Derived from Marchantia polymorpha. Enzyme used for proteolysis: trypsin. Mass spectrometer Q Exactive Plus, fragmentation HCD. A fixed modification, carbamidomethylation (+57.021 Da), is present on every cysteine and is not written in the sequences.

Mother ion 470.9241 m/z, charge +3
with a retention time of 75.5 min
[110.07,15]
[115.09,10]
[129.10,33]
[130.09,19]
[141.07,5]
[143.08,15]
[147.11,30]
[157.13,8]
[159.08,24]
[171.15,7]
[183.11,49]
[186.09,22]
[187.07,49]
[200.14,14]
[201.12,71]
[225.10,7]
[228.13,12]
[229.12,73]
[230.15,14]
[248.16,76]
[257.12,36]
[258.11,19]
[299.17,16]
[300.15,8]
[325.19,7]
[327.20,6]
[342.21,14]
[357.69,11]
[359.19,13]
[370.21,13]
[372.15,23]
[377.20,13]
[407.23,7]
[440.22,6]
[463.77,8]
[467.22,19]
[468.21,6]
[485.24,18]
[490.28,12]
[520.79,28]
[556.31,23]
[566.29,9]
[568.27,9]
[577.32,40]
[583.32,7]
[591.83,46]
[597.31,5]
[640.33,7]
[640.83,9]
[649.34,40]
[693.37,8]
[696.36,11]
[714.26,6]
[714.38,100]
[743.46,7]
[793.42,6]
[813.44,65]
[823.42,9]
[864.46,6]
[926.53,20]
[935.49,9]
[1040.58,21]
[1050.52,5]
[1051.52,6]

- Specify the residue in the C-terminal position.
  Lysine (K).

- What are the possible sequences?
  LDAANLVHSIETK, probability 0.99

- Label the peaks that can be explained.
  * 147.11 = y1
* 248.16 = y2
* 377.20 = y3
* 490.28 = y4
* 577.32 = y5
* 714.38 = y6
* 357.69 = y6++
* 813.44 = y7
* 407.23 = y7++
* 926.53 = y8
* 463.77 = y8++
* 1040.58 = y9
* 520.79 = y9++
* 556.31 = y10++
* 591.83 = y11++
* 649.34 = y12++
* 229.12 = b2
* 300.15 = b3
* 485.24 = b5
* 129.10 = y1-H2O
* 130.09 = y1-NH3
* 230.15 = y2-H2O
* 359.19 = y3-H2O
* 696.36 = y6-H2O
* 583.32 = y11-NH3++
* 640.83 = y12-NH3++
* 467.22 = b5-H2O
* 468.21 = b5-NH3
* 201.12 = a2
* 115.09 = internal AA-CO
* 143.08 = internal AA
* 159.08 = internal DA-CO
* 186.09 = internal AN
* 187.07 = internal DA
* 200.14 = internal NL-CO
* 225.10 = internal HS
* 228.13 = internal NL
* 257.12 = internal AAN
* 258.11 = internal DAA
* 299.17 = internal ANL
* 327.20 = internal NLV
* 370.21 = internal AANL
* 372.15 = internal DAAN
* 110.07 = imm H

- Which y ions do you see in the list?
  y1, y2, y3, y4, y5, y6, y7, y8, y9, y10, y11 and y12.

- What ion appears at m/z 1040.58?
  The ion y9 gives the peak at m/z 1040.58; it corresponds to the last 9 residues (NLVHSIETK), charge 1+.

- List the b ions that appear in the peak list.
  b2, b3 and b5.

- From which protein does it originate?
  VHS domain-containing protein (AXG93_3005s1230, A0A176WLE0), residues 302 to 314.